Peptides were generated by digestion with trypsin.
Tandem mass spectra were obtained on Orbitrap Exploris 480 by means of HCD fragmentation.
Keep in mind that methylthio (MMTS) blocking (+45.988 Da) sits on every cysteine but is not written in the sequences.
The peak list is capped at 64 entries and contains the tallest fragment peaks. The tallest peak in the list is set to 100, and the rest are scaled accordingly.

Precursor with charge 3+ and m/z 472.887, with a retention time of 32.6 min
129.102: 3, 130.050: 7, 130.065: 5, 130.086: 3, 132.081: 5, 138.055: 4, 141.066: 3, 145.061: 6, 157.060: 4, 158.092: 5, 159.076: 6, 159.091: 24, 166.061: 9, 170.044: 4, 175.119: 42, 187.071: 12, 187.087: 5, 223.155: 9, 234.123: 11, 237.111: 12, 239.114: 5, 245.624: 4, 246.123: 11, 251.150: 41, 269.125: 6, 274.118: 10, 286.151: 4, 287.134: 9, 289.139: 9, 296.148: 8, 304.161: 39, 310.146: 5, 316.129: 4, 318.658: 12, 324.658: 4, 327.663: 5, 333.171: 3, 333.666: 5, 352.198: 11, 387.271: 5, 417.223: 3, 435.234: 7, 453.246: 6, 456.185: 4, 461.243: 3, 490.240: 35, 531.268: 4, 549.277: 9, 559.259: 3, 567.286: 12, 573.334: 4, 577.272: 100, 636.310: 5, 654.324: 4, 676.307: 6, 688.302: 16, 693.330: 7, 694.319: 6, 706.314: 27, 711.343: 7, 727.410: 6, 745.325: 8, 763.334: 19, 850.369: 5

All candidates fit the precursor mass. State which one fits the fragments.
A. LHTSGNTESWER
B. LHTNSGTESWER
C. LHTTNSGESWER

(C)
A count of matched b and y ions gives 10 for A, 10 for B and 16 for C.

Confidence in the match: very high, 99%
Fragment assignments: y4 at 577.272, y1 at 175.119, b2 at 251.150, y2 at 304.161, y3 at 490.240, y5 at 706.314, imm(W) at 159.091, y6 at 763.334, y5-H2O at 688.302, internal-GE at 187.071, b6-H2O++ at 318.658, y3-NH3++ at 237.111, b5 at 567.286, internal-SW-CO at 246.123, b3 at 352.198, internal-SW at 274.118, b5-H2O at 549.277, y2-NH3 at 287.134, a2 at 223.155, y4++ at 289.139, y6-H2O at 745.325, b4-H2O at 435.234, b7-H2O at 693.330, b7 at 711.343, internal-GE-CO at 159.076, internal-SG at 145.061, b7-NH3 at 694.319, b4 at 453.246, internal-HT at 239.114, b6-H2O at 636.310, y1-NH3 at 158.092, y7 at 850.369, b6++ at 327.663, y2-H2O at 286.151, y3++ at 245.624, b6 at 654.324, internal-WE at 316.129, y4-H2O at 559.259